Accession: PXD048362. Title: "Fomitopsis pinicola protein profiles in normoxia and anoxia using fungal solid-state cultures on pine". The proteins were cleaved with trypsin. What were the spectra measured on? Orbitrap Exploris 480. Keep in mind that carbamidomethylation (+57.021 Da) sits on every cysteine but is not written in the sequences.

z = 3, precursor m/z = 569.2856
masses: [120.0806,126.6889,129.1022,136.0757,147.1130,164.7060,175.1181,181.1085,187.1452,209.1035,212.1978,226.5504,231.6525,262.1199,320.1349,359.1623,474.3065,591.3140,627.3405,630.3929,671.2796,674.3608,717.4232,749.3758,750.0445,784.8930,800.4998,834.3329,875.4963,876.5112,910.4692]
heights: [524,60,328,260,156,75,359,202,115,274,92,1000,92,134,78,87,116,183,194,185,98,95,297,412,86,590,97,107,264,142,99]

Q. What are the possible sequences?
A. HAEDAFYVVTNAGRR (confidence 0.99)

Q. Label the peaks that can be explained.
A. {"175.12": "y1", "674.36": "y6", "627.34": "y11(2+)", "749.38": "y13(2+)", "784.89": "y14(2+)", "209.10": "b2", "671.28": "b6", "834.33": "b7", "320.13": "b3-18", "181.11": "a2", "120.08": "imm. F", "136.08": "imm. Y"}

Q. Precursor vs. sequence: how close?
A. Using the theoretical m/z of 569.2850, one obtains an error of +1.0 ppm.

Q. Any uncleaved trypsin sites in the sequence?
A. 1 missed: after R14.

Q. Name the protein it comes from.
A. Aminomethyltransferase (DAEQUDRAFT_727573, A0A165PW69, Daedalea quercina), residues 88 to 102 (not unique: other genes encoding it, 1).

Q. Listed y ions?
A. y1, y6, y11, y13 and y14.